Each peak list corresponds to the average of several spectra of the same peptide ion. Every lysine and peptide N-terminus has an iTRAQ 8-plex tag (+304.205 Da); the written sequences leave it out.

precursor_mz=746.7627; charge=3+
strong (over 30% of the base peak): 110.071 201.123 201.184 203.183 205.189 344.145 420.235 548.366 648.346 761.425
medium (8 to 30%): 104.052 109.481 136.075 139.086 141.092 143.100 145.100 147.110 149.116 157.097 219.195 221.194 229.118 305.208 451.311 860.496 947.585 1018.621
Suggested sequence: DIDLVMTQAGVSRPK 0.99
Elemental formula: C83[13C]14H168N26[15N]2O29S
Explained intensity: 52%
Backbone bonds with an ion: 8 of 14
Protein: Nascent polypeptide-associated complex subunit alpha-like protein 4 (At4g10480, Q9SZY1)
Location: 177-191
Organism: Arabidopsis thaliana
Residues the ladder does not order: I2-D3, M6-Q8, G10-R13
Fragment annotation: imm. M = 104.052, internal-GV = 157.097, internal-ID-CO = 201.123, internal-ID = 229.118, tag ion = 305.208, b1 = 420.235, y1 = 451.311, y2 = 548.366, b3 = 648.346, b4 = 761.425, b5 = 860.496, y6 = 947.585, y7 = 1018.621

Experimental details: Organism: Arabidopsis thaliana. MS2 fragmentation method: HCD.